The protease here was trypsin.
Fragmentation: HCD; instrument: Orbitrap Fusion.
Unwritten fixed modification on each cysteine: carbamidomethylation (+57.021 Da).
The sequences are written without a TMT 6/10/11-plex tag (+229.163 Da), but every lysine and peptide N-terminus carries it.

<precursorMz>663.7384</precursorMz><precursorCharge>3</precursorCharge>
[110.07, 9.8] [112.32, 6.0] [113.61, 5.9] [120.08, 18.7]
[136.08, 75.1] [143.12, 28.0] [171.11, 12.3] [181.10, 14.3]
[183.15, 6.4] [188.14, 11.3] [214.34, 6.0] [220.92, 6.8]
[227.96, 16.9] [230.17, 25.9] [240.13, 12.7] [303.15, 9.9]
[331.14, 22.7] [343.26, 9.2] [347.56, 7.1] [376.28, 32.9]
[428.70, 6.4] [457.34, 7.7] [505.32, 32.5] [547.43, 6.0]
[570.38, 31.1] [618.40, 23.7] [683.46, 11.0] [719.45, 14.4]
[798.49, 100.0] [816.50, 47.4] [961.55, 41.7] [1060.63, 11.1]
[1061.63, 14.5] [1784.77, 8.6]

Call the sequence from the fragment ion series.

The precursor sits at m/z 663.7384 with charge 3+, so the neutral mass is 1988.193 Da.

y fragments, read from the C-terminus, starting with one water and one proton (19.018):
y1 376.28: +357.26 = K(+229.16)
y2 505.32: +129.04 = E
y3 618.40: +113.08 = L/I
y4 719.45: +101.05 = T
y5 816.50: +97.05 = P
What is left from the last y ion to MH+: 1172.70 = a gap that this step does not resolve

b ladder, read from the N-terminal end, beginning with a proton (1.007):
b1 343.26: +342.25 = L/I with the terminal +229.16
b3 570.38: +227.12 = perhaps A + R, or L/I + N, or Q + V (order unknown)
b4 683.46: +113.08 = L/I
b5 798.49: +115.03 = D
b6 961.55: +163.06 = Y
b7 1060.63: +99.08 = V

Across the two ladders, b 1060.63 to the complement of y 816.50: 113.08 = L/I

Partial sequence: L{227.12}LDYVLPTLEK. L stands for leucine or isoleucine, which have the same mass.

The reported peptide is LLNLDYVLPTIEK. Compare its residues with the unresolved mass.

227.12: LN, 227.127 by calculation
Whole peptide: calculated 1988.196 Da, measured 1988.193.

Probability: 0.99
Marked peaks: y1 (376.28), y2 (505.32), y3 (618.40), y4 (719.45), y5 (816.50), b1 (343.26), b3 (570.38), b4 (683.46), b5 (798.49), b6 (961.55), b7 (1060.63), imm(Y) (136.08), whole tag (230.17), b7 13C (1061.63)